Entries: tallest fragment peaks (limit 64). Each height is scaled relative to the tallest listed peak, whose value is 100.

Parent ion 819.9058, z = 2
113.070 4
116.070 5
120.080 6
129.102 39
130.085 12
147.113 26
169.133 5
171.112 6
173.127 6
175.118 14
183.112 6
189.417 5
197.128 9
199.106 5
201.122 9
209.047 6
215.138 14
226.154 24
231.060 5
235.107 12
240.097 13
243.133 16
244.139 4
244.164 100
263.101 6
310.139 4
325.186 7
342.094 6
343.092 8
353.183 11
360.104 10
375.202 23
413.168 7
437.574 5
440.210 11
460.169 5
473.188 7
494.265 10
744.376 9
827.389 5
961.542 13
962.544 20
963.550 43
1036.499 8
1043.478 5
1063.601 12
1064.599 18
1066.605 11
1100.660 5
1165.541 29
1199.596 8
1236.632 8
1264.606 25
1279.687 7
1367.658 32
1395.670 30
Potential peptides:
* [-17.0265]-QQLSPDLRDEVMPK: 0.99
Elemental formula: C70H115N19O24S | Calculated monoisotopic mass: 1637.8083 Da | Backbone bonds with an ion: 9 of 13 | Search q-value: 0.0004 | Protein's organism: Nitrospira moscoviensis
Marked peaks:
y2+	244.164
y1-H2O+	129.102
a12+	1367.658
b12+	1395.670
b10+	1165.541
y1+	147.113
b11+	1264.606
y2-H2O+	226.154
y3+	375.202
b2+	240.097
y1-NH3+	130.085
b4+	440.210
b3+	353.183
y8++	494.265
int. LS	201.122
y10+	1199.596
b9+	1036.499
a3+	325.186
int. LS-CO	173.127
int. LS-H2O	183.112

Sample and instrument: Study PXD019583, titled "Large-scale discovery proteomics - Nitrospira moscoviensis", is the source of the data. The analysed material came from Nitrospira moscoviensis. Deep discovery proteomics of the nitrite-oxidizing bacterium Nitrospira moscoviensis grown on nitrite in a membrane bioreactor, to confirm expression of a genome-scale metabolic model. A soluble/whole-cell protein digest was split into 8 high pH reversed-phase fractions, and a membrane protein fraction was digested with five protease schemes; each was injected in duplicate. Digestion of the proteins employed trypsin. The data come from Q Exactive.